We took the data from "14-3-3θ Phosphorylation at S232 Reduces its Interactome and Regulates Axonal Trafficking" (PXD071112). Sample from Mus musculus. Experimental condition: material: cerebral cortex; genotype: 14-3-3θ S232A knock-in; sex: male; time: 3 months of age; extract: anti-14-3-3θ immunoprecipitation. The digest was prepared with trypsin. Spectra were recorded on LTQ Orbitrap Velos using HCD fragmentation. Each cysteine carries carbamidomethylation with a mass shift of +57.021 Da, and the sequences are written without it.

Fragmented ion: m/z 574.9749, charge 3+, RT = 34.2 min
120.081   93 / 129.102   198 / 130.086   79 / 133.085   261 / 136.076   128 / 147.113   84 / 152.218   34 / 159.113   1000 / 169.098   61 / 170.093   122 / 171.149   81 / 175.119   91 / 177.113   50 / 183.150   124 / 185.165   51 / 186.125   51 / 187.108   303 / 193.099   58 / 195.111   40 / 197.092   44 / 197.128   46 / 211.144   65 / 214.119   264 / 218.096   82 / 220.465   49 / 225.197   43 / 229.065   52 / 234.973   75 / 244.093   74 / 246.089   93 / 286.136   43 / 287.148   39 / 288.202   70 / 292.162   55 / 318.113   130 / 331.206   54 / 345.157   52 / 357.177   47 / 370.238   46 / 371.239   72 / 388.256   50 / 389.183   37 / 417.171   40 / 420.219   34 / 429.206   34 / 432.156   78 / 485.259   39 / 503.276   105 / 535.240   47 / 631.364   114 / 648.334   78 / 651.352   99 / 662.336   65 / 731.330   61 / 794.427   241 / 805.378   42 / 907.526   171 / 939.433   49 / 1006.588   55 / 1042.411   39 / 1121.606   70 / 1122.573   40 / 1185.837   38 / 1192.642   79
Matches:
1) SVVNMADVIYKDQLK [very strong]
Precursor mass error: +0.4 ppm
Share of listed intensity explained: 48%
Bonds covered: 9 of 14
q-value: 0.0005
Protein match: Disintegrin and metalloproteinase domain-containing protein 22 (Adam22, Q9R1V6)
Residues: 266-280
Explained peaks: 147.113 = y1; 388.256 = y3; 503.276 = y4; 794.427 = y6; 907.526 = y7; 1006.588 = y8; 1121.606 = y9; 1192.642 = y10; 187.108 = b2; 129.102 = y1-H2O; 130.086 = y1-NH3; 169.098 = b2-H2O; 159.113 = a2; 318.113 = internal MAD; 345.157 = internal VNM; 357.177 = internal DQL; 432.156 = internal NMAD; 136.076 = imm(Y)